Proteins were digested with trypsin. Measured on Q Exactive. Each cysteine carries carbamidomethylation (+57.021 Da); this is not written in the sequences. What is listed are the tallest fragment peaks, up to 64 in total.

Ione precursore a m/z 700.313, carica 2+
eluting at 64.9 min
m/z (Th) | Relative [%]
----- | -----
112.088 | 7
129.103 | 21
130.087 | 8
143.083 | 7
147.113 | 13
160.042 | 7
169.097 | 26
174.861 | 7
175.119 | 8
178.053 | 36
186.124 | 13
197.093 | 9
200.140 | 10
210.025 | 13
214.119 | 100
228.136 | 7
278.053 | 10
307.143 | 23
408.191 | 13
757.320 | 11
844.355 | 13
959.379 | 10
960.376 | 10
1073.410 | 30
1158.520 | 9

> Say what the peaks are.
214.119 → b2
1073.410 → y9
307.143 → y2
129.103 → y1-H2O
186.124 → a2
844.355 → y7
408.191 → y3
147.113 → y1
757.320 → y6
200.140 → int. NI-CO
960.376 → y8 isotope
959.379 → y8
197.093 → b2-NH3
130.087 → y1-NH3
228.136 → int. NI

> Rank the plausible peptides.
1. VNINDSGEYTCK (confidence 99%)

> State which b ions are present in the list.
b2.

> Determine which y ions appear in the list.
y1, y2, y3, y6, y7, y8 and y9.

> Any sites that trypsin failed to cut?
Zero.